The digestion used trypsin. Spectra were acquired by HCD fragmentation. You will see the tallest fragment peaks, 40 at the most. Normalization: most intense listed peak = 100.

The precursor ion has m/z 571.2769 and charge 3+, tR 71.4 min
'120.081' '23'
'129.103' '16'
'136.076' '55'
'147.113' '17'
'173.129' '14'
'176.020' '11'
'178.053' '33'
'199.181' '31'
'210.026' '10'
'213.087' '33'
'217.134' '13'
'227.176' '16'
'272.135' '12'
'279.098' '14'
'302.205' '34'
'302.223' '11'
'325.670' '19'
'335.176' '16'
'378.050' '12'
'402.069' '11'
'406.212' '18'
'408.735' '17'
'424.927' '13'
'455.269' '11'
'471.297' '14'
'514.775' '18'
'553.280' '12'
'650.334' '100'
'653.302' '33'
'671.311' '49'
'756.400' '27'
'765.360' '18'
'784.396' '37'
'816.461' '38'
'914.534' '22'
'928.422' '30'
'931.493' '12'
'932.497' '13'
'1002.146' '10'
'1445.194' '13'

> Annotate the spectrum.
120.081 imm(F); 129.103 y1-H2O; 136.076 imm(Y); 147.113 y1; 213.087 internal DP; 272.135 b2; 279.098 internal YD; 325.670 y6++; 335.176 y3; 406.212 y4; 553.280 y5; 650.334 y6; 653.302 b6-H2O; 671.311 b6; 756.400 a7; 765.360 y7; 784.396 b7; 928.422 y8

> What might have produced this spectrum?
DRPQSSIYDPFAGMK
Conf.: 99%
Other possibilities: none

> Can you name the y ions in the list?
y1, y3, y4, y5, y6, y7 and y8.

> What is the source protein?
Phosphoinositide 3-kinase adapter protein 1 (PIK3AP1, Q6ZUJ8), residues 587 to 601.

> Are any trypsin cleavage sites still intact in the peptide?
Zero missed sites.

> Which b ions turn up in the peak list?
b2, b6 and b7.